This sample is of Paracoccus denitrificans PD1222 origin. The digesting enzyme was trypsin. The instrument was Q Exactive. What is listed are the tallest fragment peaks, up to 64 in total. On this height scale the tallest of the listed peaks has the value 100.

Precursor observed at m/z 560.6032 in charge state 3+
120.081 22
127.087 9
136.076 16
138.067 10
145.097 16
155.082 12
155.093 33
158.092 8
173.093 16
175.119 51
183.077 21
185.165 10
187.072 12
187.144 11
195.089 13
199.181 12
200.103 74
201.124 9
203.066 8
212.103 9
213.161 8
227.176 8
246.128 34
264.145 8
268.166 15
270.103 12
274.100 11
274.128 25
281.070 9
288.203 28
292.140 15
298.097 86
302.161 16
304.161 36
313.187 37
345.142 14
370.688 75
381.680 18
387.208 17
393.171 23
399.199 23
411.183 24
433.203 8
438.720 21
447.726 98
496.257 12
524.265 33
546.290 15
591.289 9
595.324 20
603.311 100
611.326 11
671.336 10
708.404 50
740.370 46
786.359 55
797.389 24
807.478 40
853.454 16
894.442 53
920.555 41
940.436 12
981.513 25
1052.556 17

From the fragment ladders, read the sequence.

With m/z 560.6032 and charge 3+, the precursor has a neutral mass of 1678.788 Da.

y series, C-terminal residue first, counted from water plus a proton (19.018):
y1 175.119: +156.101 = R
y2 304.161: +129.042 = E
y3 433.203: +129.042 = E
y4 546.290: +113.087 = L/I
y5 603.311: +57.021 = G
y6 740.370: +137.059 = H
y7 797.389: +57.019 = G
y8 894.442: +97.053 = P
The whole peptide (MH+) lies 785.35 above the last y ion, matching an unresolved gap

The b ions, taken from the N-terminus, build up from a proton (1.007):
b2 298.097: +297.090 = a gap that fits C(+57.02) + H (order open)
b3 411.183: +113.086 = L/I
b4 524.265: +113.082 = L/I
b5 671.336: +147.071 = F
b6 786.359: +115.023 = D
b8 940.436: +154.077 = a gap that fits G + P (order open)

The steps fix [297.090]LLFDPGHGLEER, where a mass stands for residues that they leave open. Each L may be isoleucine.

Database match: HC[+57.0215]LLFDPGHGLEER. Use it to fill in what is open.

297.090: HC[+57.0215], 297.090 by calculation
Total: 1678.789 Da calculated, 1678.788 Da from the precursor.

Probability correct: 99%
Peak assignments: 120.081 is imm(F), 127.087 is internal PG-CO, 155.082 is internal PG, 158.092 is y1-NH3, 175.119 is y1, 195.089 is internal GH, 199.181 is internal LL-CO, 227.176 is internal LL, 270.103 is a2, 292.140 is internal PGH, 298.097 is b2, 302.161 is y5++, 304.161 is y2, 370.688 is y6++, 387.208 is internal C[+57.0215]LL, 393.171 is b3-H2O, 399.199 is y7++, 411.183 is b3, 433.203 is y3, 438.720 is y8-H2O++, 447.726 is y8++, 524.265 is b4, 546.290 is y4, 591.289 is internal PGHGLE, 603.311 is y5, 671.336 is b5, 740.370 is y6, 786.359 is b6, 797.389 is y7, 894.442 is y8, 940.436 is b8
Apparently also in the isolation window: AQLVIVYGTR/2 at m/z 560.33, with 200.103 is b2, 313.187 is b3, 595.324 is y5, 708.404 is y6, 807.478 is y7, 920.555 is y8